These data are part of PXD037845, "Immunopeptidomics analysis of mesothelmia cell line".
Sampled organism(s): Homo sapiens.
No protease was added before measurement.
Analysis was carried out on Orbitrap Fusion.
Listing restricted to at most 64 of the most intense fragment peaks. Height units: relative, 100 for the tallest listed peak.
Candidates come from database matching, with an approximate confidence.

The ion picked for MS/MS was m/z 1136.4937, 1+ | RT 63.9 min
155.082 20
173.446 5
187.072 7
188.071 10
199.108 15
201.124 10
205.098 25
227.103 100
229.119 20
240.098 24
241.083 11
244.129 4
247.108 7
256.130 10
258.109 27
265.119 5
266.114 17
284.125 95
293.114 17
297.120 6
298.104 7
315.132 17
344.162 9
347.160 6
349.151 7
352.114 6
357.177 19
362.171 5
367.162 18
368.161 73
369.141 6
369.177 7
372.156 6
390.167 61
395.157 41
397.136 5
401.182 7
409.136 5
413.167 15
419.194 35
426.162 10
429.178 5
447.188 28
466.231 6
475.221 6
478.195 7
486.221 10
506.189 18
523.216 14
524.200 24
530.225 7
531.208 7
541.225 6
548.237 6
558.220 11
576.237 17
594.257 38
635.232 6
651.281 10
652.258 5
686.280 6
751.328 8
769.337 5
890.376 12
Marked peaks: 205.10 (y1), 368.16 (y2), 594.26 (y4), 651.28 (y5), 229.12 (b2), 357.18 (b3), 486.22 (b4), 769.34 (b7), 890.38 (y7-H2O), 751.33 (b7-H2O), 201.12 (a2), 266.11 (int(EGP-H2O)), 284.13 (int(EGP)), 297.12 (int(QEG-H2O)), 315.13 (int(QEG)), 372.16 (int(PEY-H2O)), 390.17 (int(PEY)), 413.17 (int(EGPE)), 447.19 (int(GPEY))
Top candidate: VEQEGPEYW - 0.99
Mass error: +3.7 ppm | Share of listed intensity explained: 45% | Bond coverage: 6 of 8 | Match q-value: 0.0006 | Precursor neutral mass: 1135.486 Da | Order not fixed by the main ion series: V1-E2, P6-E7